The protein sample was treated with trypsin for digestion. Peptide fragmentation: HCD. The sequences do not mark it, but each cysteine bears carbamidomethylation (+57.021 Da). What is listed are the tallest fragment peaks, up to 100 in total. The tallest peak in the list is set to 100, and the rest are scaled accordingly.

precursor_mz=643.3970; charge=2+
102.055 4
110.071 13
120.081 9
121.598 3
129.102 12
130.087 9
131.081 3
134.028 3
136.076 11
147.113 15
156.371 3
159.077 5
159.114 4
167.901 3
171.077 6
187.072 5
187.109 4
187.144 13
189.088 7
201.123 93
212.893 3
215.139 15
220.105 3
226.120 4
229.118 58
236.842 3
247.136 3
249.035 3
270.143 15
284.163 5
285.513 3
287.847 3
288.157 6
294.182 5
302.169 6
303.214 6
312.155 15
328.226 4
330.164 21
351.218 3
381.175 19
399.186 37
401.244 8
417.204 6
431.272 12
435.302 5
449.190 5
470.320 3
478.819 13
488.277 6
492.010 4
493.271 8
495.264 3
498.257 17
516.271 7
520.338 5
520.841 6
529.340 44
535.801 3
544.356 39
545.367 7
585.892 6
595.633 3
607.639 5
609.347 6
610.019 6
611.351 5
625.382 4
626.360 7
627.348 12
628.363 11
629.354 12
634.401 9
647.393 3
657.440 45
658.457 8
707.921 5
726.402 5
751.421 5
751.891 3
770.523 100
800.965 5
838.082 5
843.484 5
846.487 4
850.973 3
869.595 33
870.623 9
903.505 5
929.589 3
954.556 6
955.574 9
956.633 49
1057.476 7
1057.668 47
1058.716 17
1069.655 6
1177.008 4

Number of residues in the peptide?
Length: 11 residues.

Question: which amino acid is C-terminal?
Lysine, i.e. K.

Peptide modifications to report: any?
No.

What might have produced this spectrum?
{"DLTSVLILQRK": "99%"}

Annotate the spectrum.
- y1, 147.11
- y2, 303.21
- y3, 431.27
- y4, 544.36
- y5, 657.44
- y6, 770.52
- y7, 869.60
- y7²⁺, 435.30
- y8, 956.63
- y8²⁺, 478.82
- y9, 1057.67
- y9²⁺, 529.34
- y10²⁺, 585.89
- b2, 229.12
- b3, 330.16
- b4, 417.20
- b5, 516.27
- b6, 629.35
- y1-H2O, 129.10
- y1-NH3, 130.09
- y9-H2O²⁺, 520.34
- b3-H2O, 312.16
- b4-H2O, 399.19
- b5-H2O, 498.26
- b6-H2O, 611.35
- a2, 201.12
- a3, 302.17
- parent-H2O²⁺, 634.40
- internal-SV-CO, 159.11
- internal-TS-H2O, 171.08
- internal-SV, 187.11
- internal-LT-CO, 187.14
- internal-TS, 189.09
- internal-LT, 215.14
- internal-TSV-H2O, 270.14
- internal-TSV, 288.16
- y9-H2O²⁺ isotope, 520.84